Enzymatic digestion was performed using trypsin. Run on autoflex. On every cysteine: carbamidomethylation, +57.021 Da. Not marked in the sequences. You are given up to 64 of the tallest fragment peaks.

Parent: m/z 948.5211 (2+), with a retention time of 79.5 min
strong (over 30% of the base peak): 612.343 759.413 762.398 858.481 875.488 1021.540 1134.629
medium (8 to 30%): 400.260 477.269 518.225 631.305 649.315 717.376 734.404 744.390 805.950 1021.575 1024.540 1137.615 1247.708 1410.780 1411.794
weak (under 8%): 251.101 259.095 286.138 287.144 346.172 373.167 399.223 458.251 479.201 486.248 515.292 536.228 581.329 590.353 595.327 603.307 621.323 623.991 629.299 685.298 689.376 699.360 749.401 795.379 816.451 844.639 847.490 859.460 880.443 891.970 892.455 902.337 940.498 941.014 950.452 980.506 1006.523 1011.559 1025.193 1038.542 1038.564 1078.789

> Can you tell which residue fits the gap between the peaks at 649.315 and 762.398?
It works out to 113.083, which fits leucine or isoleucine (L/I) (residue mass 113.084).

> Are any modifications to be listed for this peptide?
Modifications to report: none.

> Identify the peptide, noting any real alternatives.
LGDLSYLIYVFPDRPK
Match probability: 0.99

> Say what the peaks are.
internal-SY	251.101
b(3)	286.138
internal-GDLS	373.167
b(4)	399.223
y(3)	400.260
internal-LSYL	477.269
b(5)	486.248
y(4)	515.292
y(5)	612.343
a(6)	621.323
b(6)-18	631.305
b(6)	649.315
a(7)	734.404
b(7)-18	744.390
y(12)(2+)	749.401
y(6)	759.413
b(7)	762.398
y(13)(2+)	805.950
a(8)	847.490
y(7)	858.481
b(8)	875.488
y(15)(2+)	891.970
y(8)	1021.540
b(9)	1038.542
y(9)	1134.629
b(10)	1137.615
y(10)	1247.708
y(11)	1410.780
y(11) 13C	1411.794

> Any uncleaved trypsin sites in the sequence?
No missed sites.